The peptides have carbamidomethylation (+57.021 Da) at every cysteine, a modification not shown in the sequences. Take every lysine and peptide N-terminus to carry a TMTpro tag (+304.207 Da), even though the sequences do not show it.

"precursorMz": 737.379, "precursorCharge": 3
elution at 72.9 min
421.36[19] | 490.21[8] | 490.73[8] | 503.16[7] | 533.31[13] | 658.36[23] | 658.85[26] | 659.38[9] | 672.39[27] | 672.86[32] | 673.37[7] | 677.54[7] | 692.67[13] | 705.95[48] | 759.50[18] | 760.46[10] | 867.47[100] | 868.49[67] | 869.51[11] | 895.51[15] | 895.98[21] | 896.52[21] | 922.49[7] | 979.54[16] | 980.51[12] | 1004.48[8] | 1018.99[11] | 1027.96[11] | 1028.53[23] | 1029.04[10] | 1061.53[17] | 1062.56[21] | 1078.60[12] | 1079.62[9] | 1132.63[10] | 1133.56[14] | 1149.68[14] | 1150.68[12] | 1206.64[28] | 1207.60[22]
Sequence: DLPEYGVAGHPAYDFVR
Certainty: 99%
Mods: only the fixed ones
Molecular formula: C96[13C]7H149N23[15N]2O29
Monoisotopic mass: 2209.1129 Da
Matched intensity: 59%
Bonds covered: 10 of 16
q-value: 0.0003
Protein match: Phytanoyl-CoA dioxygenase (KY5_6964c, A0A291QK82)
Taxon: Streptomyces formicae
Neutral mass: 2209.115 Da
Fragment assignments:
- y3, 421.36
- y8²⁺, 503.16
- b2, 533.31
- b10²⁺, 672.39
- b4, 759.50
- b4 M+1, 760.46
- y7, 867.47
- y7 M+1, 868.49
- b14²⁺, 895.51
- b5, 922.49
- b6, 979.54
- b6 M+1, 980.51
- y8, 1004.48
- b16²⁺, 1018.99
- y9, 1061.53
- b7, 1078.60
- b7 M+1, 1079.62
- y10, 1132.63
- b8, 1149.68
- b8 M+1, 1150.68
- b9, 1206.64
- b9 M+1, 1207.60

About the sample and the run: Sample source (organism): Streptomyces formicae. The sample: material: whole-cell biomass; medium: SFM agar; time: 5 days growth. The sample was digested using trypsin. Which instrument and fragmentation? Orbitrap Eclipse and CID. Fragment masses are of low resolution, good to about 0.5 m/z.